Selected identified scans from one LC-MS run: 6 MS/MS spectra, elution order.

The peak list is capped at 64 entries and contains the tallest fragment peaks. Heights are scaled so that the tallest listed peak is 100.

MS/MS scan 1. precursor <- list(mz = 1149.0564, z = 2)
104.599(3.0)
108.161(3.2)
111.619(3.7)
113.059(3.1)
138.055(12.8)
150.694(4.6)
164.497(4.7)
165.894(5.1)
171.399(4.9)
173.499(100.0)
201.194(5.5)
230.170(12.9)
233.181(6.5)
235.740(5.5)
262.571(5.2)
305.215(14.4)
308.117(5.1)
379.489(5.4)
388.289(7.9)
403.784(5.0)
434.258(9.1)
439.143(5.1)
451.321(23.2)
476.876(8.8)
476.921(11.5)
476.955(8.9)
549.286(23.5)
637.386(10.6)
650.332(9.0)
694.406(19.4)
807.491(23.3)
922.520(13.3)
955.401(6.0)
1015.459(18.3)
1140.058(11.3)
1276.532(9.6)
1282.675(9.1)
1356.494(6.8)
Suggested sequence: (+304.21)-EDTYSDTC(+57.02)VDLGGEK(+304.21), probability 99%
Modifications: a TMTpro tag on the N-terminus, carbamidomethylation on C8 and a TMTpro tag on K15; Calculated monoisotopic mass: 2296.1026 Da; Explained intensity: 44%; Protein's organism: Mus musculus
What each peak is:
104.599(3.0) (n/a)
108.161(3.2) (n/a)
111.619(3.7) (n/a)
113.059(3.1) (n/a)
138.055(12.8) (n/a)
150.694(4.6) (n/a)
164.497(4.7) (n/a)
165.894(5.1) (n/a)
171.399(4.9) (n/a)
173.499(100.0) (n/a)
201.194(5.5) (n/a)
230.170(12.9) (n/a)
233.181(6.5) (n/a)
235.740(5.5) (n/a)
262.571(5.2) (n/a)
305.215(14.4) (cleaved tag)
308.117(5.1) (n/a)
379.489(5.4) (n/a)
388.289(7.9) (n/a)
403.784(5.0) (n/a)
434.258(9.1) (b1)
439.143(5.1) (n/a)
451.321(23.2) (y1)
476.876(8.8) (n/a)
476.921(11.5) (n/a)
476.955(8.9) (n/a)
549.286(23.5) (b2)
637.386(10.6) (y3)
650.332(9.0) (b3)
694.406(19.4) (y4)
807.491(23.3) (y5)
922.520(13.3) (y6)
955.401(6.0) (n/a)
1015.459(18.3) (b6)
1140.058(11.3) (parent-H2O++)
1276.532(9.6) (b8)
1282.675(9.1) (y9)
1356.494(6.8) (n/a)

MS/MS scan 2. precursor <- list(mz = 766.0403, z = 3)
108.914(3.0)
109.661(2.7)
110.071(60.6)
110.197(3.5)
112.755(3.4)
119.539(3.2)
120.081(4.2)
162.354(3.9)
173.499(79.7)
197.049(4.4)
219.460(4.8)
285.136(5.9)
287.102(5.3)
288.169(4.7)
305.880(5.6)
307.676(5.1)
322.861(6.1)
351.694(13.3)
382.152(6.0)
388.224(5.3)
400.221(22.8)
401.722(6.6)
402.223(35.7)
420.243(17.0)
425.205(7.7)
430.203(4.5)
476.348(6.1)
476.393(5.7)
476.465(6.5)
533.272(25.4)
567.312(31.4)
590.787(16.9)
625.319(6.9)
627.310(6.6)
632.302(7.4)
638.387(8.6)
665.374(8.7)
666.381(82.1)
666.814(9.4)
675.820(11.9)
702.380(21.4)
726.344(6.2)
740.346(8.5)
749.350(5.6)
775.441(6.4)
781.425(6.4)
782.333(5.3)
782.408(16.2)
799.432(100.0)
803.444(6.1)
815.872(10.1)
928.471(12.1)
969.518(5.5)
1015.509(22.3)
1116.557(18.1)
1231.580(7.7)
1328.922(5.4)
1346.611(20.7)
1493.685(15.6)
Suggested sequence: (+304.21)-DFVHFDDTSEPPTETVR, probability 99%
Modifications: a TMTpro tag on the N-terminus; Calculated monoisotopic mass: 2295.0980 Da; Explained intensity: 74%; Protein's organism: Bos taurus
What each peak is:
108.914(3.0) (n/a)
109.661(2.7) (n/a)
110.071(60.6) (immonium H)
110.197(3.5) (n/a)
112.755(3.4) (n/a)
119.539(3.2) (n/a)
120.081(4.2) (immonium F)
162.354(3.9) (n/a)
173.499(79.7) (n/a)
197.049(4.4) (n/a)
219.460(4.8) (n/a)
285.136(5.9) (HF internal)
287.102(5.3) (n/a)
288.169(4.7) (n/a)
305.880(5.6) (n/a)
307.676(5.1) (n/a)
322.861(6.1) (n/a)
351.694(13.3) (y6++)
382.152(6.0) (n/a)
388.224(5.3) (n/a)
400.221(22.8) (y7++)
401.722(6.6) (n/a)
402.223(35.7) (b4++)
420.243(17.0) (b1)
425.205(7.7) (EPPT internal)
430.203(4.5) (n/a)
476.348(6.1) (n/a)
476.393(5.7) (n/a)
476.465(6.5) (n/a)
533.272(25.4) (b6++)
567.312(31.4) (b2)
590.787(16.9) (b7++)
625.319(6.9) (PPTETV internal)
627.310(6.6) (n/a)
632.302(7.4) (b8-H2O++)
638.387(8.6) (a3)
665.374(8.7) (n/a)
666.381(82.1) (b3)
666.814(9.4) (n/a)
675.820(11.9) (b9-H2O++)
702.380(21.4) (y6)
726.344(6.2) (n/a)
740.346(8.5) (b10-H2O++)
749.350(5.6) (b10++)
775.441(6.4) (a4)
781.425(6.4) (y7-H2O)
782.333(5.3) (n/a)
782.408(16.2) (y7-NH3)
799.432(100.0) (y7)
803.444(6.1) (b4)
815.872(10.1) (y14++)
928.471(12.1) (y8)
969.518(5.5) (n/a)
1015.509(22.3) (y9)
1116.557(18.1) (y10)
1231.580(7.7) (y11)
1328.922(5.4) (n/a)
1346.611(20.7) (y12)
1493.685(15.6) (y13)

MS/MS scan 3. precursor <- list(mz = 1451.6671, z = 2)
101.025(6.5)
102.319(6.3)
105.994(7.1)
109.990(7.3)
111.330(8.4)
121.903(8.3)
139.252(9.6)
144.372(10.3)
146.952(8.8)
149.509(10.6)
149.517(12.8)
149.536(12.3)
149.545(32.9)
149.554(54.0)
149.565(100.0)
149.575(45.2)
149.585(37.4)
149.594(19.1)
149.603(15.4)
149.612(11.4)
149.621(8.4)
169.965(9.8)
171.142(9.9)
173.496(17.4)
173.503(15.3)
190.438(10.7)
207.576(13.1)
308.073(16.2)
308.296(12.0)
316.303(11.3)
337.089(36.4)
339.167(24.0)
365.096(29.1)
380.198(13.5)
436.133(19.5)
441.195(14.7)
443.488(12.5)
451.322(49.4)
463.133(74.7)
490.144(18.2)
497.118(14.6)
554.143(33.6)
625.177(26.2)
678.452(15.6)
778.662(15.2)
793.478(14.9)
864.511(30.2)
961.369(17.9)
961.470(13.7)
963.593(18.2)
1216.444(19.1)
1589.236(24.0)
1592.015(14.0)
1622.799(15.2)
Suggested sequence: (+42.01)-M(+15.99)M(+15.99)C(+57.02)GAPSATMPATAETQEVADQVK(+304.21), probability 90%
Modifications: acetylation on the N-terminus, oxidation on M1, oxidation on M2, carbamidomethylation on C3 and a TMTpro tag on K24; Calculated monoisotopic mass: 2901.3189 Da; Explained intensity: 27%; Protein's organism: Mus musculus
What each peak is:
101.025(6.5) (n/a)
102.319(6.3) (n/a)
105.994(7.1) (n/a)
109.990(7.3) (n/a)
111.330(8.4) (n/a)
121.903(8.3) (n/a)
139.252(9.6) (n/a)
144.372(10.3) (n/a)
146.952(8.8) (n/a)
149.509(10.6) (n/a)
149.517(12.8) (n/a)
149.536(12.3) (n/a)
149.545(32.9) (n/a)
149.554(54.0) (n/a)
149.565(100.0) (n/a)
149.575(45.2) (n/a)
149.585(37.4) (n/a)
149.594(19.1) (n/a)
149.603(15.4) (n/a)
149.612(11.4) (n/a)
149.621(8.4) (n/a)
169.965(9.8) (n/a)
171.142(9.9) (n/a)
173.496(17.4) (n/a)
173.503(15.3) (n/a)
190.438(10.7) (n/a)
207.576(13.1) (n/a)
308.073(16.2) (n/a)
308.296(12.0) (n/a)
316.303(11.3) (n/a)
337.089(36.4) (b2)
339.167(24.0) (n/a)
365.096(29.1) (M(+15.99)C(+57.02)G internal)
380.198(13.5) (n/a)
436.133(19.5) (M(+15.99)C(+57.02)GA internal)
441.195(14.7) (n/a)
443.488(12.5) (n/a)
451.322(49.4) (y1)
463.133(74.7) (n/a)
490.144(18.2) (b4-CH4SO)
497.118(14.6) (b3)
554.143(33.6) (b4)
625.177(26.2) (b5)
678.452(15.6) (y3)
778.662(15.2) (n/a)
793.478(14.9) (y4)
864.511(30.2) (y5)
961.369(17.9) (n/a)
961.470(13.7) (n/a)
963.593(18.2) (y6)
1216.444(19.1) (n/a)
1589.236(24.0) (n/a)
1592.015(14.0) (n/a)
1622.799(15.2) (n/a)

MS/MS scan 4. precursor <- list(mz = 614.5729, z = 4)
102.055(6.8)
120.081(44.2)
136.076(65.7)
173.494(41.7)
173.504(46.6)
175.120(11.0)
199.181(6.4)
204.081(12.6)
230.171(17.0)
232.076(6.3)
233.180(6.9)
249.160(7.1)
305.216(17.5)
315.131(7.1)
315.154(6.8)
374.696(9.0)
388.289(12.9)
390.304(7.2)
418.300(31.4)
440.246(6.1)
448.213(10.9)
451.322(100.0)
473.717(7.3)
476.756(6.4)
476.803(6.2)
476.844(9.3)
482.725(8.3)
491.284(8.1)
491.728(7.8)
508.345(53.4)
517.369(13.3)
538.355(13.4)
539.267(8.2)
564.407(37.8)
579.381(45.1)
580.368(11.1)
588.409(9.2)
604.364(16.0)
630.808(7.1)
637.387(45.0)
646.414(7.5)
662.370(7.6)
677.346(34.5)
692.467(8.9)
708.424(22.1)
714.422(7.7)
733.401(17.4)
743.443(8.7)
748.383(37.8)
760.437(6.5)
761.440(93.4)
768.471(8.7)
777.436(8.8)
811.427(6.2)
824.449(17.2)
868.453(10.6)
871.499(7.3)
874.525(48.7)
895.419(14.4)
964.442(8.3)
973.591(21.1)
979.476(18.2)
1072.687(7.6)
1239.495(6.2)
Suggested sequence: (+304.21)-GEADAM(+15.99)SLDGGYLYIAGK(+304.21), probability 90%
Modifications: a TMTpro tag on the N-terminus, oxidation on M6 and a TMTpro tag on K18; Calculated monoisotopic mass: 2454.2598 Da; Explained intensity: 33%; Protein's organism: Bos taurus
What each peak is:
102.055(6.8) (immonium E)
120.081(44.2) (n/a)
136.076(65.7) (immonium Y)
173.494(41.7) (n/a)
173.504(46.6) (n/a)
175.120(11.0) (n/a)
199.181(6.4) (n/a)
204.081(12.6) (n/a)
230.171(17.0) (n/a)
232.076(6.3) (n/a)
233.180(6.9) (n/a)
249.160(7.1) (n/a)
305.216(17.5) (cleaved tag)
315.131(7.1) (n/a)
315.154(6.8) (n/a)
374.696(9.0) (n/a)
388.289(12.9) (n/a)
390.304(7.2) (n/a)
418.300(31.4) (n/a)
440.246(6.1) (n/a)
448.213(10.9) (n/a)
451.322(100.0) (y1)
473.717(7.3) (n/a)
476.756(6.4) (n/a)
476.803(6.2) (n/a)
476.844(9.3) (n/a)
482.725(8.3) (n/a)
491.284(8.1) (b2)
491.728(7.8) (n/a)
508.345(53.4) (y2)
517.369(13.3) (n/a)
538.355(13.4) (n/a)
539.267(8.2) (n/a)
564.407(37.8) (n/a)
579.381(45.1) (y3)
580.368(11.1) (n/a)
588.409(9.2) (n/a)
604.364(16.0) (n/a)
630.808(7.1) (n/a)
637.387(45.0) (n/a)
646.414(7.5) (n/a)
662.370(7.6) (n/a)
677.346(34.5) (b4)
692.467(8.9) (y4)
708.424(22.1) (n/a)
714.422(7.7) (n/a)
733.401(17.4) (n/a)
743.443(8.7) (n/a)
748.383(37.8) (b5)
760.437(6.5) (n/a)
761.440(93.4) (n/a)
768.471(8.7) (n/a)
777.436(8.8) (n/a)
811.427(6.2) (n/a)
824.449(17.2) (n/a)
868.453(10.6) (n/a)
871.499(7.3) (n/a)
874.525(48.7) (n/a)
895.419(14.4) (b6)
964.442(8.3) (b7-H2O)
973.591(21.1) (n/a)
979.476(18.2) (n/a)
1072.687(7.6) (n/a)
1239.495(6.2) (n/a)

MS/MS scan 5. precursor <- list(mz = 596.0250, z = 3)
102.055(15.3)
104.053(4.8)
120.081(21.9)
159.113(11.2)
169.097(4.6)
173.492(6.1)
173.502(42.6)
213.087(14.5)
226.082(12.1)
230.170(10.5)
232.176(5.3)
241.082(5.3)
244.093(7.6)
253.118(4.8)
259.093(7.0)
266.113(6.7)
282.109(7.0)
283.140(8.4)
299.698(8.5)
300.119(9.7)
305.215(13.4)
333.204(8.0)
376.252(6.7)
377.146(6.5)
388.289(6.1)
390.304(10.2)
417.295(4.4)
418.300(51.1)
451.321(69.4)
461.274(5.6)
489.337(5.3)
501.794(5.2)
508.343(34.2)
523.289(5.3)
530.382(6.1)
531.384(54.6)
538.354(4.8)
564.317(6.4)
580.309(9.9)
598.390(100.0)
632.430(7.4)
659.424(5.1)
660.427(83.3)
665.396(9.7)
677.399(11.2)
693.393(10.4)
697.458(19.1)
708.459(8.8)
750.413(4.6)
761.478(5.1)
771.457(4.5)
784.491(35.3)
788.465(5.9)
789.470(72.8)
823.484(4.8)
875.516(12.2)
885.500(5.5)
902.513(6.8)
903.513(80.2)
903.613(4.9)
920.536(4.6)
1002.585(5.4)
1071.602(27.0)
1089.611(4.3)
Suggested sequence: (+304.21)-LLEENVSVFK(+304.21), probability 99%
Modifications: a TMTpro tag on the N-terminus and a TMTpro tag on K10; Calculated monoisotopic mass: 1785.0533 Da; Explained intensity: 69%; Protein's organism: Mus musculus
What each peak is:
102.055(15.3) (immonium E)
104.053(4.8) (n/a)
120.081(21.9) (immonium F)
159.113(11.2) (n/a)
169.097(4.6) (n/a)
173.492(6.1) (n/a)
173.502(42.6) (n/a)
213.087(14.5) (n/a)
226.082(12.1) (EN-H2O internal)
230.170(10.5) (n/a)
232.176(5.3) (n/a)
241.082(5.3) (EE-H2O internal)
244.093(7.6) (EN internal)
253.118(4.8) (n/a)
259.093(7.0) (EE internal)
266.113(6.7) (n/a)
282.109(7.0) (n/a)
283.140(8.4) (n/a)
299.698(8.5) (y2++)
300.119(9.7) (n/a)
305.215(13.4) (cleaved tag)
333.204(8.0) (n/a)
376.252(6.7) (n/a)
377.146(6.5) (n/a)
388.289(6.1) (n/a)
390.304(10.2) (a1)
417.295(4.4) (n/a)
418.300(51.1) (b1)
451.321(69.4) (y1)
461.274(5.6) (n/a)
489.337(5.3) (n/a)
501.794(5.2) (n/a)
508.343(34.2) (n/a)
523.289(5.3) (n/a)
530.382(6.1) (n/a)
531.384(54.6) (b2)
538.354(4.8) (n/a)
564.317(6.4) (n/a)
580.309(9.9) (n/a)
598.390(100.0) (y2)
632.430(7.4) (a3)
659.424(5.1) (n/a)
660.427(83.3) (b3)
665.396(9.7) (n/a)
677.399(11.2) (n/a)
693.393(10.4) (n/a)
697.458(19.1) (y3)
708.459(8.8) (n/a)
750.413(4.6) (n/a)
761.478(5.1) (a4)
771.457(4.5) (b4-H2O)
784.491(35.3) (y4)
788.465(5.9) (n/a)
789.470(72.8) (b4)
823.484(4.8) (n/a)
875.516(12.2) (a5)
885.500(5.5) (b5-H2O)
902.513(6.8) (n/a)
903.513(80.2) (b5)
903.613(4.9) (n/a)
920.536(4.6) (n/a)
1002.585(5.4) (b6)
1071.602(27.0) (b7-H2O)
1089.611(4.3) (b7)

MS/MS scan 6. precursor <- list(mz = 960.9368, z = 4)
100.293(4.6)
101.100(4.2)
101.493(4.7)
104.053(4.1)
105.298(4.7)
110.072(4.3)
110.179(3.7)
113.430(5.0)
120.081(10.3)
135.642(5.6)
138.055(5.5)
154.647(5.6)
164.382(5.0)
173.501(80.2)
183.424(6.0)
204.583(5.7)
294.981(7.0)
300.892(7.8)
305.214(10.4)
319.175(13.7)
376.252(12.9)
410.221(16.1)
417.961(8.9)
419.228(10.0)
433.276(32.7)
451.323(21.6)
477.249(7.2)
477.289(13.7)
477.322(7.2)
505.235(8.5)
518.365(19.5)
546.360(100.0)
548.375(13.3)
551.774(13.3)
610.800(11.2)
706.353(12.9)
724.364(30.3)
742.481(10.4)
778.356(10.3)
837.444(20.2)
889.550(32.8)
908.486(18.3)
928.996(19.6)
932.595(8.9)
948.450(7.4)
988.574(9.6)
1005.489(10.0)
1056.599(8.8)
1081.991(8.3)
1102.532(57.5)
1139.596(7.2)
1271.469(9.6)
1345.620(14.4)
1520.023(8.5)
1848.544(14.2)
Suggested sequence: (+304.21)-GC(+57.02)TTLAGTGDASDASSSFAESAFNEPGGLC(+57.02)IGESGR, probability 90%
Modifications: a TMTpro tag on the N-terminus, carbamidomethylation on C2 and carbamidomethylation on C30; Calculated monoisotopic mass: 3839.7175 Da; Explained intensity: 29%; Protein's organism: Mus musculus
What each peak is:
100.293(4.6) (n/a)
101.100(4.2) (n/a)
101.493(4.7) (n/a)
104.053(4.1) (n/a)
105.298(4.7) (n/a)
110.072(4.3) (n/a)
110.179(3.7) (n/a)
113.430(5.0) (n/a)
120.081(10.3) (immonium F)
135.642(5.6) (n/a)
138.055(5.5) (n/a)
154.647(5.6) (n/a)
164.382(5.0) (n/a)
173.501(80.2) (n/a)
183.424(6.0) (n/a)
204.583(5.7) (n/a)
294.981(7.0) (n/a)
300.892(7.8) (n/a)
305.214(10.4) (cleaved tag)
319.175(13.7) (y3)
376.252(12.9) (n/a)
410.221(16.1) (n/a)
417.961(8.9) (n/a)
419.228(10.0) (n/a)
433.276(32.7) (n/a)
451.323(21.6) (n/a)
477.249(7.2) (n/a)
477.289(13.7) (n/a)
477.322(7.2) (n/a)
505.235(8.5) (y5)
518.365(19.5) (n/a)
546.360(100.0) (n/a)
548.375(13.3) (n/a)
551.774(13.3) (y11++)
610.800(11.2) (n/a)
706.353(12.9) (b4-H2O)
724.364(30.3) (b4)
742.481(10.4) (n/a)
778.356(10.3) (y7)
837.444(20.2) (b5)
889.550(32.8) (n/a)
908.486(18.3) (b6)
928.996(19.6) (n/a)
932.595(8.9) (n/a)
948.450(7.4) (y9)
988.574(9.6) (n/a)
1005.489(10.0) (y10)
1056.599(8.8) (n/a)
1081.991(8.3) (n/a)
1102.532(57.5) (y11)
1139.596(7.2) (n/a)
1271.469(9.6) (n/a)
1345.620(14.4) (y13)
1520.023(8.5) (n/a)
1848.544(14.2) (n/a)

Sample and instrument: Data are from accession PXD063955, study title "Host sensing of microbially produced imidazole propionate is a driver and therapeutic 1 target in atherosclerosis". Taxon: Mus musculus. The protease used was trypsin. Instrument: Orbitrap Fusion (fragmentation by HCD).